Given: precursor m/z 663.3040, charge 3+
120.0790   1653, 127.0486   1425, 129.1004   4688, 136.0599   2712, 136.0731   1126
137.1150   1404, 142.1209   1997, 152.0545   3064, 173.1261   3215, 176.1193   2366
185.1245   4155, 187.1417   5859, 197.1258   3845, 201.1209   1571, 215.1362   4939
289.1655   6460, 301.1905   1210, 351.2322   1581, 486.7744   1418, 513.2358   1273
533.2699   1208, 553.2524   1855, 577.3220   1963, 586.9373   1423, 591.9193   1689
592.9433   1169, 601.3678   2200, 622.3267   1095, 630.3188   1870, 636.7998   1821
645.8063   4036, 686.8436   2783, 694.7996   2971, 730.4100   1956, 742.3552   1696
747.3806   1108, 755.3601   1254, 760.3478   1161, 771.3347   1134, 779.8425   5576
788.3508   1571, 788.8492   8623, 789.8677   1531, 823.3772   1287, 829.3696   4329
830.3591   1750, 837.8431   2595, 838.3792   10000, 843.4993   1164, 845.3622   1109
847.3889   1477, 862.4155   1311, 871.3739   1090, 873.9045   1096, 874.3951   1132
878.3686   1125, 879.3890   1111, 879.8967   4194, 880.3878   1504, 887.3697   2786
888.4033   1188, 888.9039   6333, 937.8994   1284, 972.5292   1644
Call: ITVGNDHFC[Carbamidomethyl]VST[Phospho]PER[Label:13C(6)15N(4)]R[Label:13C(6)15N(4)], probability 65% or ITVGNDHFC[Carbamidomethyl]VS[Phospho]TPER[Label:13C(6)15N(4)]R[Label:13C(6)15N(4)], probability 35%
Localization is not certain.
Protein: Zinc finger protein 318 (ZNF318, Q5VUA4)
Measured neutral mass: 1986.890 Da
Peak labels under the best match: 838.3792 y14-H3PO4 2+, 788.8492 y13-H3PO4 2+, 289.1655 y4 2+, 888.9039 y15-H3PO4 2+, 187.1417 a2, 215.1362 b2, 185.1245 y1, 645.8063 y10-H3PO4 2+, 197.1258 b2-H2O, 173.1261 internal-TV-CO, 694.7996 y10 2+, 887.3697 y14 2+, 837.8431 y13 2+, 176.1193 y2 2+, 577.3220 y4, 591.9193 y14 3+, 120.0790 imm(F), 351.2322 y2, 201.1209 internal-TV, 937.8994 y15 2+, 760.3478 y12-H3PO4 2+, 878.3686 y14-H2O 2+, 845.3622 y6, 747.3806 y6-H3PO4

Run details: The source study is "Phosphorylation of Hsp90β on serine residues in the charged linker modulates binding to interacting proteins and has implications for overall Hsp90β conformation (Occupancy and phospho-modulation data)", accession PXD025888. The analysed material came from Homo sapiens. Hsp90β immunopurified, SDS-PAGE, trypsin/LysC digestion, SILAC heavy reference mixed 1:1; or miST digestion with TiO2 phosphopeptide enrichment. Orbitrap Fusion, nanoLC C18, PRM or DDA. Data acquired on Orbitrap Fusion.